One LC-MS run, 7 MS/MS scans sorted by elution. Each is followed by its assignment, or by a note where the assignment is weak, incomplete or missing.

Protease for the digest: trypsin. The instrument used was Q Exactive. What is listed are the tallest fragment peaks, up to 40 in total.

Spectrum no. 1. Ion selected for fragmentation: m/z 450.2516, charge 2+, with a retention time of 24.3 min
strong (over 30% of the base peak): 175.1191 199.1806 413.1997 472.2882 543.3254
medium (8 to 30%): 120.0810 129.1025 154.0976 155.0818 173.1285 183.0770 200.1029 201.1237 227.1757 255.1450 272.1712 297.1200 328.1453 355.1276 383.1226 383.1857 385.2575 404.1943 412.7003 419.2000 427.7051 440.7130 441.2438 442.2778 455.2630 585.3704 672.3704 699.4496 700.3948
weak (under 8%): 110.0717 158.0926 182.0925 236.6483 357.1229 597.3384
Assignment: QADIPSIR, probability 0.98
Interpreted peaks: y1-NH3 = 158.0926, y1 = 175.1191, b2-H2O = 182.0925, b2-NH3 = 183.0770, b2 = 200.1029, y4(2+) = 236.6483, b3-H2O = 297.1200, precursor-H2O(2+) = 441.2438, y4-NH3 = 455.2630, y4 = 472.2882, y5 = 585.3704, y6 = 700.3948

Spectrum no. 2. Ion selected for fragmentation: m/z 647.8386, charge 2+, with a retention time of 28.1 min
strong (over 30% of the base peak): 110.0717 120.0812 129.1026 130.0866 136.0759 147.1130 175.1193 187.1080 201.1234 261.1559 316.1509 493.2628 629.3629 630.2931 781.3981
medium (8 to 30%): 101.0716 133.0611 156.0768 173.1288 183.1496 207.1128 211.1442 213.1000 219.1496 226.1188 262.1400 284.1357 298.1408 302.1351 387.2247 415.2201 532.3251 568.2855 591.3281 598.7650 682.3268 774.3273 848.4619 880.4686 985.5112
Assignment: LSDVVVNGNLAGH, probability 0.99
Interpreted peaks: H immonium = 110.0717, y1 = 156.0768, a2 = 173.1288, b2 = 201.1234, y2 = 213.1000, y3 = 284.1357, b3-H2O = 298.1408, int(SDV) = 302.1351, b3 = 316.1509, a4 = 387.2247, b4 = 415.2201, y6 = 568.2855, y7 = 682.3268, y8 = 781.3981, y9 = 880.4686

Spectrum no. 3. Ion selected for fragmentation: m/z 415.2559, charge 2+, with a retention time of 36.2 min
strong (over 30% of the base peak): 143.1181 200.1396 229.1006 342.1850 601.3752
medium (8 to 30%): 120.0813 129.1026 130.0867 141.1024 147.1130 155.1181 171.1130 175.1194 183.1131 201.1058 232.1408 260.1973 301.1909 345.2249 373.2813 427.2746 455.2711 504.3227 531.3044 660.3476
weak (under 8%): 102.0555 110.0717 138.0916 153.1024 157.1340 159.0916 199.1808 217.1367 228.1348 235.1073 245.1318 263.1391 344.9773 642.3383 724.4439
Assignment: NLPMLLK isolated at M+1, probability 0.99
Interpreted peaks: y1-H2O = 129.1026, y1-NH3 = 130.0867, y1 = 147.1130, a2 = 200.1396, b2 = 228.1348, y2 = 260.1973, y5(2+) = 301.1909, int(LPM) = 342.1850, y3 = 373.2813, int(LPML) = 455.2711, y4 = 504.3227, y5 = 601.3752

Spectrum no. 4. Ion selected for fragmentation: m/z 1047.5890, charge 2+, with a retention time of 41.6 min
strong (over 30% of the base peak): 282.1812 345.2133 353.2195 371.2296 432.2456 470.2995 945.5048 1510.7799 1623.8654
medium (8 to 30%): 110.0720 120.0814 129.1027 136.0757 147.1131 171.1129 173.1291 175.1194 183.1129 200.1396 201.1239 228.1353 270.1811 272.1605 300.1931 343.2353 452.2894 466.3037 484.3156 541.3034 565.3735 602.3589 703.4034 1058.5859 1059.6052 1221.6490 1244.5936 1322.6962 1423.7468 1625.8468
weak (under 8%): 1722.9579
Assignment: VTVAVISTTYINQTGLSPTK isolated at M+1, probability 0.90
Interpreted peaks: y1-H2O = 129.1027, Y immonium = 136.0757, y1 = 147.1131, int(VA) = 171.1129, a2 = 173.1291, b2-H2O = 183.1129, int(IN-CO) = 200.1396, b2 = 201.1239, int(IN) = 228.1353, int(VAV) = 270.1811, int(TVA) = 272.1605, b3-H2O = 282.1812, b3 = 300.1931, a4 = 343.2353, y3 = 345.2133, b4-H2O = 353.2195, b4 = 371.2296, y4 = 432.2456, b5-H2O = 452.2894, b5 = 470.2995, b6-H2O = 565.3735, y6 = 602.3589, y7 = 703.4034, y9 = 945.5048, y10 = 1058.5859, y11 = 1221.6490, y12 = 1322.6962, y13 = 1423.7468, y14 = 1510.7799, y15 = 1623.8654

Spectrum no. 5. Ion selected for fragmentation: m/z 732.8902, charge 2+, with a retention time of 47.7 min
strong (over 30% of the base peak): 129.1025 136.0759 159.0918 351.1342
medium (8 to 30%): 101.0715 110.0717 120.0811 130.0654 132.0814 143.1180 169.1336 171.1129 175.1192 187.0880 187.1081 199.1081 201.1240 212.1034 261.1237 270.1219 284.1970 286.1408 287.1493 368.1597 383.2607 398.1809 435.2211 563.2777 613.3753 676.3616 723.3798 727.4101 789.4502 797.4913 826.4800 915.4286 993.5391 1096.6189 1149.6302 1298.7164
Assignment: QWGVGFLLQSNSK isolated at M+1, probability 0.95
Interpreted peaks: a1 = 101.0715, F immonium = 120.0811, y1-H2O = 129.1025, W immonium = 159.0918, a2 = 287.1493, y4 = 435.2211, y5 = 563.2777, y6 = 676.3616, precursor-H2O(2+) = 723.3798, y7 = 789.4502, y9 = 993.5391, y11 = 1149.6302

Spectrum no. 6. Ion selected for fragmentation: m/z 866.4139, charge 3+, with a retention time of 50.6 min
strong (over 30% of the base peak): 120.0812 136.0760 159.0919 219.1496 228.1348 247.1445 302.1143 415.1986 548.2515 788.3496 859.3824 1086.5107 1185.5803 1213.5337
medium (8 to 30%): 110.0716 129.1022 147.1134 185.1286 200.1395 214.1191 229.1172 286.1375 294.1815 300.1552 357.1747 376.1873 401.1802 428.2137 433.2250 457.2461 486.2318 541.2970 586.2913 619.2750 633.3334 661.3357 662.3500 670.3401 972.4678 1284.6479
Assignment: LNEALEQQGDDVVVNLASDEYFK isolated at M+1, probability 0.50; alternatively LNEALEQQ(deam)GDDVVVNLASDEYFK, probability 0.20; alternatively LNEALEQ(deam)QGDDVVVNLASDEYFK, probability 0.15
Interpreted peaks (top candidate): F immonium = 120.0812, y1-H2O = 129.1022, Y immonium = 136.0760, y1 = 147.1134, int(AL) = 185.1286, a2 = 200.1395, int(VN) = 214.1191, b2 = 228.1348, y2 = 294.1815, b3 = 357.1747, b4 = 428.2137, y3 = 457.2461, b5 = 541.2970, y4 = 586.2913, b6 = 670.3401, y6 = 788.3496, y7 = 859.3824, y8 = 972.4678, y9 = 1086.5107, y10 = 1185.5803, b11 = 1213.5337, y11 = 1284.6479

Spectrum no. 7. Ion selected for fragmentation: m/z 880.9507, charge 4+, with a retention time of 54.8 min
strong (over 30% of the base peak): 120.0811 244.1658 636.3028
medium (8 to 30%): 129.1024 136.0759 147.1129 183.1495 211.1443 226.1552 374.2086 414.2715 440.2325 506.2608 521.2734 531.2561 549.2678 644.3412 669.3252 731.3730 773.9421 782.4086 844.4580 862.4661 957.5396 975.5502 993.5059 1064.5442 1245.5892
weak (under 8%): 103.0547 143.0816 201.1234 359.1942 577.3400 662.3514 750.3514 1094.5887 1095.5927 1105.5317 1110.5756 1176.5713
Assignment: LGGTGYLSILPVDQGIEHSAAASFAANPLYFDPK isolated at M+1, probability 0.80; alternatively LGGTGYLSILPVDQ(deam)GIEHSAAASFAANPLYFDPK, probability 0.10
Interpreted peaks (top candidate): F immonium = 120.0811, y1-H2O = 129.1024, Y immonium = 136.0759, int(AA) = 143.0816, y1 = 147.1129, int(LP-CO) = 183.1495, int(LS) = 201.1234, int(LP) = 211.1443, y2-H2O = 226.1552, y2 = 244.1658, y3 = 359.1942, int(PLY) = 374.2086, y7(2+) = 440.2325, y4 = 506.2608, a6 = 521.2734, b6-H2O = 531.2561, b6 = 549.2678, int(PLYFD) = 636.3028, b7-H2O = 644.3412, b7 = 662.3514, y5 = 669.3252, b8-H2O = 731.3730, y6 = 782.4086, b9-H2O = 844.4580, b9 = 862.4661, b10-H2O = 957.5396, b10 = 975.5502, y8 = 993.5059, y9 = 1064.5442, b23-H2O(2+) = 1110.5756